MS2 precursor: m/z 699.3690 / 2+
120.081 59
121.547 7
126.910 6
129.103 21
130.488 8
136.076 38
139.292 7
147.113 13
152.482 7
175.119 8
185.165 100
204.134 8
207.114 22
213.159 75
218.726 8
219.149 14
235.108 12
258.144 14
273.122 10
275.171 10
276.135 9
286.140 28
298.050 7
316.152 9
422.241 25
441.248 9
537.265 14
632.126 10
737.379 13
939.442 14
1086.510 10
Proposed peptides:
#1 VLVFSDSLDFQK [very strong, 99%]
Molecular formula: C65H100N14O20
Cleavages seen: 8 of 11
From protein: Nicotinate phosphoribosyltransferase (pncB, B4EVC0)
Observed mass: 1396.723 Da
Order taken from the database: V1-L2, S5-D6, S7-L8
Identified fragments: y1 (147.113) | y2 (275.171) | y3 (422.241) | y4 (537.265) | y6 (737.379) | y8 (939.442) | y9 (1086.510) | b2 (213.159) | y1-H2O (129.103) | y2-NH3 (258.144) | a2 (185.165) | int(FS-CO) (207.114) | int(FS) (235.108) | int(FQ) (276.135) | int(DSL) (316.152) | imm. F (120.081)

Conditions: Species listed for the study: Candida albicans and Proteus mirabilis HI4320. The study asks why coinfection of enterocytes with Candida albicans and Proteus mirabilis causes more host cell damage than either microbe alone. For proteomics, P. mirabilis was grown in plain cell culture medium (KBM) or in Candida-conditioned KBM (CCM) for 5 h. Bacterial pellets (proteome) and supernatants (secretome) were analysed to compare hemolysin HpmA abundance. Conditions of this sample: strain: HI4320; medium: KBM cell culture medium; treatment: none (unconditioned medium); time: 5 h. The digesting enzyme was trypsin. Data were collected on Q Exactive HF.